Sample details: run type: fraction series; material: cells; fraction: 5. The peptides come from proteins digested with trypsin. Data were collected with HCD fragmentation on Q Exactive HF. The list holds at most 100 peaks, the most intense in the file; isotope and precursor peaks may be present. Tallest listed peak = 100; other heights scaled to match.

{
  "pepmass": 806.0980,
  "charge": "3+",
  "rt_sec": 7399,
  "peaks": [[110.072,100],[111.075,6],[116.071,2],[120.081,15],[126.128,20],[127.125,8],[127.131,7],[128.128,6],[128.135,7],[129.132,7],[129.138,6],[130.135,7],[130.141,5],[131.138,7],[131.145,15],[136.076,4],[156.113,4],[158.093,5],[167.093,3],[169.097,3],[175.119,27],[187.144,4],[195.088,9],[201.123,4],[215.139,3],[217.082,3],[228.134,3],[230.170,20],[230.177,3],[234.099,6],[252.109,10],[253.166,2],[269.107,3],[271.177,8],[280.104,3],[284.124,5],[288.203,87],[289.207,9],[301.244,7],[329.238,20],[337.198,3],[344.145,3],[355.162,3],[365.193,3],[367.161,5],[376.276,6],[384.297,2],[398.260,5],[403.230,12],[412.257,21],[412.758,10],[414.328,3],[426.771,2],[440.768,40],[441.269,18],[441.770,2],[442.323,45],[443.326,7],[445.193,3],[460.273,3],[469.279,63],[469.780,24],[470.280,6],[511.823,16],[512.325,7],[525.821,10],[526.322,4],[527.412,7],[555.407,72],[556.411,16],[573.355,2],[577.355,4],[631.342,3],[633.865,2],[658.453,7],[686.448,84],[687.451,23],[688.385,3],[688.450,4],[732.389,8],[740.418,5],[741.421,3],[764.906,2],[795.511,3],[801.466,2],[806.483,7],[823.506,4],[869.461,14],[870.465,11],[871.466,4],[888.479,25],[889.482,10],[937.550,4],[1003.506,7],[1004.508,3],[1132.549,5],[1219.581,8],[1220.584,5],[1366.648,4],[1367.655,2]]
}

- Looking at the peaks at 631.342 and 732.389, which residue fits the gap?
  gap=101.047; residue=threonine (T); residue mass=101.048

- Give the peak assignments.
  y1 = 175.12; y2 = 288.20; y3 = 403.23; y5 = 631.34; y6 = 732.39; y8 = 888.48; y9 = 1003.51; y10 = 1132.55; y11 = 1219.58; y12 = 1366.65; b1 = 329.24; b2 = 442.32; b3 = 555.41; b4 = 686.45; b5 = 823.51; b5(2+) = 412.26; b6(2+) = 440.77; b7 = 937.55; b7(2+) = 469.28; b8(2+) = 525.82; b12(2+) = 764.91; y1-NH3 = 158.09; y2-NH3 = 271.18; b7-H2O(2+) = 460.27; b10-H2O(2+) = 633.87; a1 = 301.24; a2 = 414.33; a3 = 527.41; a4 = 658.45; a5 = 795.51; HG-CO internal = 167.09; TL-CO internal = 187.14; HG internal = 195.09; VT internal = 201.12; TL internal = 215.14; SE internal = 217.08; GGL internal = 228.13; HGG internal = 252.11; MH internal = 269.11; LDD internal = 344.15; HGGL internal = 365.19; TLDD internal = 445.19; immonium H = 110.07; immonium F = 120.08; cleaved tag = 230.17; tag reporter = 126.13; tag reporter = 127.13; tag reporter = 127.13; tag reporter = 128.13; tag reporter = 128.14; tag reporter = 129.13; tag reporter = 129.14; tag reporter = 130.14; tag reporter = 130.14; tag reporter = 131.14; tag reporter = 131.15; immonium H 13C = 111.08; y2 13C = 289.21; b5(2+) 13C = 412.76; b6(2+) 13C = 441.27; b6(2+) 13C2 = 441.77; b2 13C = 443.33; b7(2+) 13C = 469.78; b7(2+) 13C2 = 470.28; b8(2+) 13C = 526.32; b3 13C = 556.41; b4 13C = 687.45; b4 13C2 = 688.45; y8 13C = 889.48; y9 13C = 1004.51; y11 13C = 1220.58; y12 13C = 1367.66

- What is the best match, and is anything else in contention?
  (tmt)-VLIMHGGLFSEDGVTLDDIR, probability 0.99

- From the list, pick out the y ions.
  y1, y2, y3, y5, y6, y8, y9, y10, y11 and y12.

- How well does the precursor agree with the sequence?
  The calculated m/z comes out at 806.0963, for an error of +2.1 ppm.

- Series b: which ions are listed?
  b1, b2, b3, b4, b5, b6, b7, b8 and b12.

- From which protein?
  Serine/threonine-protein phosphatase 5 (PPP5C, P53041), residues 348 to 367.